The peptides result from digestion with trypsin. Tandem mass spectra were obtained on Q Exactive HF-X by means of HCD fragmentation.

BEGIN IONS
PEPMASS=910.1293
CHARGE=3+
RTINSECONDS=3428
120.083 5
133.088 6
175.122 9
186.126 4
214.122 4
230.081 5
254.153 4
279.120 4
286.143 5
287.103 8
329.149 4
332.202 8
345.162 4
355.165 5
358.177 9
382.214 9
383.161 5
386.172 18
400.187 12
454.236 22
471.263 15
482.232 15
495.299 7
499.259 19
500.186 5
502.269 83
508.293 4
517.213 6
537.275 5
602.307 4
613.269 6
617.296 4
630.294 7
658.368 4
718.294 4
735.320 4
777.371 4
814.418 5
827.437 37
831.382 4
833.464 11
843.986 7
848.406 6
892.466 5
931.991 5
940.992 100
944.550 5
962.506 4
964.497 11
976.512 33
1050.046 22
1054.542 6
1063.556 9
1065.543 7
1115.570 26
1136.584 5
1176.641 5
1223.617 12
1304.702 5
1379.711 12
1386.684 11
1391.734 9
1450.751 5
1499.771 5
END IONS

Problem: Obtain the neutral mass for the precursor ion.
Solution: 2727.366 Da; that is (m/z − 1.00728) times 3.

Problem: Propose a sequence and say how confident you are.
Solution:
  IGDNVMFAPGVQLYSATHPLDPTER	near certain

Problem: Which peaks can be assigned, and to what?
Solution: y17^2+ 940.992, y4 502.269, y7 827.437, y18^2+ 976.512, y20^2+ 1115.570, y19^2+ 1050.046, b5 499.259, int(GDNV) 386.172, a5 471.263, b5-17 482.232, b4 400.187, y11 1223.617, y12 1386.684, y8 964.497, int(PGVQ) 382.214, y1 175.122, int(GDN) 287.103, y9 1065.543, int(PGVQL) 495.299, b6 630.294, b6-17 613.269, b8 848.406, y10 1136.584, y13 1499.771, F immonium 120.083, y16^2+ 892.466, b3 286.143, b4-17 383.161, y14^2+ 814.418, int(DN) 230.081, y17-18^2+ 931.991, b8-17 831.382, y5 617.296, b7 777.371, int(NV) 214.122, int(NV-28) 186.126, a6 602.307, int(PGV) 254.153, int(DNV) 329.149, int(MF) 279.120, int(NVM) 345.162, int(PGVQLY) 658.368

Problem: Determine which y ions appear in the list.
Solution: y1, y4, y5, y7, y8, y9, y10, y11, y12, y13, y14, y16, y17, y18, y19 and y20.